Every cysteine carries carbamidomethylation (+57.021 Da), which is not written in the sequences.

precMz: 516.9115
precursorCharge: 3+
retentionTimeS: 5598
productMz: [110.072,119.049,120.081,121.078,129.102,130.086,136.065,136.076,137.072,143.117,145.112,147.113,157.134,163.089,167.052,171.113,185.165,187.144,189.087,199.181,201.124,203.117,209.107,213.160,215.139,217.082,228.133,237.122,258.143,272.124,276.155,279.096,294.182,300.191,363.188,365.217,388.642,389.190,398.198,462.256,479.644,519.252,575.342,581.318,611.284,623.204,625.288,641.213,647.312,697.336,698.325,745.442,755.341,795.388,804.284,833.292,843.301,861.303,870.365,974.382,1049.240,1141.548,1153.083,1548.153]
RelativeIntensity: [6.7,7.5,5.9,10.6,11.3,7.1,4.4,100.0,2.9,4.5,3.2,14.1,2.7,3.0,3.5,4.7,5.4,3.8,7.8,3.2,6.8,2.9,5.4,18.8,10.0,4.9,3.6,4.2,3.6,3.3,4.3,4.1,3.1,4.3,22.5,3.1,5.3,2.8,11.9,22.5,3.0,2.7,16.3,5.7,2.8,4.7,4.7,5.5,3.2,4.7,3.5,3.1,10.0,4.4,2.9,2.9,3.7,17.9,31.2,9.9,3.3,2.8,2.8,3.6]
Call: SEGHDDYGLLVSEK
Assignment confidence: confident
Modified residues: none
Formula: C66H101N17O26
Theoretical neutral mass: 1547.7104 Da
Mass error: +1.5 ppm
Backbone bonds with an ion: 9 of 13
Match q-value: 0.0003
Protein's organism: Physcomitrium patens
Residues the ladder does not order: S1-E2, G3-D6
Marked peaks: 136.076 = immonium Y, 363.188 = y3, 462.256 = y4, 213.160 = internal-LV, 861.303 = b8, 575.342 = y5, 147.113 = y1, 129.102 = y1-H2O, 974.382 = b9, 189.087 = a2, 130.086 = y1-NH3, 110.072 = immonium H, 641.213 = b6, 185.165 = internal-LV-CO, 217.082 = b2, 623.204 = b6-H2O, 171.113 = internal-GL, 143.117 = internal-GL-CO, 276.155 = y2, 300.191 = internal-LVS, 279.096 = internal-DY, 843.301 = b8-H2O, 258.143 = y2-H2O, 745.442 = y7, 804.284 = b7

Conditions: Sample species: Physcomitrium patens. 15N metabolic labelling of protonema, mill homogenisation, SDS extraction, FASP tryptic digestion; nanoLC C18 50 cm gradient on Q Exactive Plus, positive mode, top-12 HCD data-dependent acquisition. Recorded for this sample: material: protonema; treatment: high light; time: 1 h; mixed genotypes: wild type background (plastid roGFP2 sensor line) and gr1 knockout. Proteolysis: trypsin. The experiment used HCD for fragmentation.